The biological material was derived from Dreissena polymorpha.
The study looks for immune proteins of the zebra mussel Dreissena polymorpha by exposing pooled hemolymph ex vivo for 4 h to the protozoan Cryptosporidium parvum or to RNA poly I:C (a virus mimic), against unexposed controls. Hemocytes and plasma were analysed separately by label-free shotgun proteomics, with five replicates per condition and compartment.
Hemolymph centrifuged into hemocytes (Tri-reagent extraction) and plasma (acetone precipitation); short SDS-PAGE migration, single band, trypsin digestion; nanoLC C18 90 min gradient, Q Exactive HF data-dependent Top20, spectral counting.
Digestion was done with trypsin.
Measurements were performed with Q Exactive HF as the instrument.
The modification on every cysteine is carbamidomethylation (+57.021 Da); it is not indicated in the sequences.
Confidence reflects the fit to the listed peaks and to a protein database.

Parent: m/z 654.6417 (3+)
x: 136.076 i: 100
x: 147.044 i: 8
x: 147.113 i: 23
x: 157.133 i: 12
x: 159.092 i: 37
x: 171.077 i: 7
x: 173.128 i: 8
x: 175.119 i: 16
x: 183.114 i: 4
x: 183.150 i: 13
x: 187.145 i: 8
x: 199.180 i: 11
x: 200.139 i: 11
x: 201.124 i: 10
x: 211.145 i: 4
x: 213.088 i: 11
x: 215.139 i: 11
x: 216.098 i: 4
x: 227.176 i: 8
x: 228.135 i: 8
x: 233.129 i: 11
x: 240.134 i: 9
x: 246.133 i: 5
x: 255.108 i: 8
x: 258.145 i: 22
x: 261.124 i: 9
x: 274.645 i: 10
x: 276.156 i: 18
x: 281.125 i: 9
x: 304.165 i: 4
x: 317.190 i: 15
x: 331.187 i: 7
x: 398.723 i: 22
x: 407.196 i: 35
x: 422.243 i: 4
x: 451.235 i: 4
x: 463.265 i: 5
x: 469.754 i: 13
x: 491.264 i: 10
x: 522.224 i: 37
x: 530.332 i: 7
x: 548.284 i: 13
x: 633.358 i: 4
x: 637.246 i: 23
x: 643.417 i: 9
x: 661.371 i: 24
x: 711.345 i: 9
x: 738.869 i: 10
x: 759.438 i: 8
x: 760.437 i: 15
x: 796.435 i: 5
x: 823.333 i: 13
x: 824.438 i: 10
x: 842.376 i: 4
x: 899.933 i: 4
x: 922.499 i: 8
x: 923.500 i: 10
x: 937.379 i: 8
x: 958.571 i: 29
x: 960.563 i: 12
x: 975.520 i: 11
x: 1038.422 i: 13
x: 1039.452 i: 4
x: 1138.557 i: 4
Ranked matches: {"YPIEHGIITDWDDMEK": "highly likely, 90%"}
Mods: none | Formula: C88H128N20O29S | Theoretical neutral mass: 1960.8877 Da | Error: +7.9 ppm | Intensity explained: 47% | Bonds covered: 8 of 15 | Source protein: Actin (DPMN_090905, A0A9D4KZH5) | Residues: 23-38 | Taxon: Dreissena polymorpha | Observed mass: 1960.903 Da | Order not fixed by the main ion series: Y1-P2, I3-I8, T9-D10
Peak assignments:
| m/z | ion |
|---|---|
| 147.113 | y1 |
| 276.156 | y2 |
| 407.196 | y3 |
| 522.224 | y4 |
| 637.246 | y5 |
| 823.333 | y6 |
| 261.124 | b2 |
| 923.500 | b8 |
| 258.145 | y2-H2O |
| 233.129 | a2 |
| 183.150 | PI-CO internal |
| 187.145 | IT-CO internal |
| 199.180 | II-CO internal |
| 211.145 | PI internal |
| 215.139 | IT internal |
| 227.176 | II internal |
| 136.076 | Imm-Y |
| 159.092 | Imm-W |